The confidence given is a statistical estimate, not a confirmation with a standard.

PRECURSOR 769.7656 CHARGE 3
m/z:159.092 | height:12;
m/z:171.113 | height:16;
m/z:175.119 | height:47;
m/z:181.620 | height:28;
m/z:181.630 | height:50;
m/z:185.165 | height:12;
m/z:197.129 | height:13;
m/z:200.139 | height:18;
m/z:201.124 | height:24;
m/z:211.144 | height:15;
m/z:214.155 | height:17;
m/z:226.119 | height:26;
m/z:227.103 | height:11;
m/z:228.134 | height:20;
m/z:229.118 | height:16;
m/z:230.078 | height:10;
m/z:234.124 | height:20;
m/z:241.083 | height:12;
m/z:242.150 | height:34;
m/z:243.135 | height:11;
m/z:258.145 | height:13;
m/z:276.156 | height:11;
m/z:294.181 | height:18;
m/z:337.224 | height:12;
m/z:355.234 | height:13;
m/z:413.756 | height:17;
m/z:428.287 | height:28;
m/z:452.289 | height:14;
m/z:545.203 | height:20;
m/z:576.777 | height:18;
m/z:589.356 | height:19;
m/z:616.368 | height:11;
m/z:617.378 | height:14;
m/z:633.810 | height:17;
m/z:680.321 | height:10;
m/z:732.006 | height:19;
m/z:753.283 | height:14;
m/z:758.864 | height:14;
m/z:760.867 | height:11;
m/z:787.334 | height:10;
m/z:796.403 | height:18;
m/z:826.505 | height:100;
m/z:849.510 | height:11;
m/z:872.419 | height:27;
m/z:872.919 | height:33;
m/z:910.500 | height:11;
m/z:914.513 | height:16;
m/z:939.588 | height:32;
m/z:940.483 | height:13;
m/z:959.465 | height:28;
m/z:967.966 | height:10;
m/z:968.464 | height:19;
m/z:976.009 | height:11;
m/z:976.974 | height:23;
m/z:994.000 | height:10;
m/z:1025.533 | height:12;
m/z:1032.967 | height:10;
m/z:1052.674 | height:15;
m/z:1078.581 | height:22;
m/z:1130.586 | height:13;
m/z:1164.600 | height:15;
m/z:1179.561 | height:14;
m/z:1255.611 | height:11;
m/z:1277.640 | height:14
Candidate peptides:
1. AVLNLQDGVNAC[Carbamidomethyl]ILPLLQIDK [0.90]
Mods: carbamidomethylation on C12 | Formula: C102H175N27O31S | Error: +3.5 ppm | Share of listed intensity explained: 18% | Cleavages seen: 6 of 20 | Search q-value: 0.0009 | Observed mass: 2306.275 Da
Annotated peaks:
826.505	y7
939.588	y8
413.756	y7^2
171.113	b2
1052.674	y9
616.368	y5
910.500	b9
1255.611	b12
Another precursor seems to contribute: QIIPPGFC[Carbamidomethyl]TNTNDFLSLLEK, 3+, precursor 769.73. Ions: b2 242.150, y2 276.156, b3 355.234, b4 452.289, y5 589.356, y7 849.510, y9 1078.581

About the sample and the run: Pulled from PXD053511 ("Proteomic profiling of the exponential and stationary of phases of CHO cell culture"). The biological source of the sample is Cricetulus griseus. For digestion, trypsin was used. Fragmentation: HCD; instrument: Orbitrap Eclipse.